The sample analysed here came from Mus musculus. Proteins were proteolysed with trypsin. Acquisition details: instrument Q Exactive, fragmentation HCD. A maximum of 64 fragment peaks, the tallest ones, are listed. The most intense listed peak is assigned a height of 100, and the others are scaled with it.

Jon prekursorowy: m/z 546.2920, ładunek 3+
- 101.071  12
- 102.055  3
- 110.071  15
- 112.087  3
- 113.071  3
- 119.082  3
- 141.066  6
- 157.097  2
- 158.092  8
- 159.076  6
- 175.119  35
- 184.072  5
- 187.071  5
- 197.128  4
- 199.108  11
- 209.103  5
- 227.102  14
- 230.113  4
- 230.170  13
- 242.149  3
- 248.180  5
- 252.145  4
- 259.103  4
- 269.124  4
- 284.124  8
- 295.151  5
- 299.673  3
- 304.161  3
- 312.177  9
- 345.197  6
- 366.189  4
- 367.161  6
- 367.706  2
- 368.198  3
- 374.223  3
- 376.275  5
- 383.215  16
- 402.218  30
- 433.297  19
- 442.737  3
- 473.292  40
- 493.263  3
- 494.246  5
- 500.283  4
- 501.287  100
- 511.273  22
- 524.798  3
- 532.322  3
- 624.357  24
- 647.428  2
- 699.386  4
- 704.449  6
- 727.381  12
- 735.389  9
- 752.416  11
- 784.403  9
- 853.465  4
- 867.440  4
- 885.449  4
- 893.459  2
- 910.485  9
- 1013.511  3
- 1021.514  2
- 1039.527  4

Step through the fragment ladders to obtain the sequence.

The neutral mass calculated from the precursor m/z 546.2920 and charge 3+ is 1635.854 Da.

y ions, from the C-terminus, starting at water plus a proton (19.018):
y1 175.119: +156.101 = R
y2 312.177: +137.058 = H
y3 383.215: +71.038 = A
y4 511.273: +128.058 = Q
y5 624.357: +113.084 = L/I
y6 752.416: +128.059 = Q
y7 853.465: +101.049 = T
y8 910.485: +57.020 = G
y9 1039.527: +129.042 = E
What is left from the last y ion to MH+: 597.33 = a stretch of undetermined residues

The b ladder begins at 1.007 (a proton) and is read from the N-terminus:
b1 345.197: +344.190 = D with the terminal +229.16
b2 402.218: +57.021 = G
b3 501.287: +99.069 = V
b5 727.381: +226.094 = a gap (could be E + P, in either order)
b6 784.403: +57.022 = G
b7 885.449: +101.046 = T
b8 1013.511: +128.062 = Q

Across the two ladders, b 501.287 to the complement of y 1039.527: 97.05 = P

The spectrum is assigned to (+229.16)-DGVPEGTQLQAHR, calculated mass 1635.853 Da. The masses do not tell L from I, so that choice is not read from the ladders.

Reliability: very high
Identified fragments: 101.071: Imm-Q, 102.055: Imm-E, 110.071: Imm-H, 112.087: Imm-R-NH3, 141.066: GT-H2O internal, 157.097: GV internal, 158.092: y1-NH3, 159.076: GT internal, 175.119: y1, 187.071: EG internal, 197.128: VP internal, 199.108: PE-CO internal, 209.103: AH internal, 227.102: PE internal, 230.113: TQ internal, 230.170: tag ion, 242.149: QL internal, 284.124: PEG internal, 295.151: y2-NH3, 312.177: y2, 345.197: b1, 366.189: y3-NH3, 368.198: y6-NH3²⁺, 374.223: a2, 383.215: y3, 402.218: b2, 473.292: a3, 493.263: y4-H2O, 494.246: y4-NH3, 501.287: b3, 511.273: y4, 624.357: y5, 699.386: a5, 727.381: b5, 735.389: y6-NH3, 752.416: y6, 784.403: b6, 853.465: y7, 867.440: b7-H2O, 885.449: b7, 893.459: y8-NH3, 910.485: y8, 1013.511: b8, 1021.514: y9-H2O, 1039.527: y9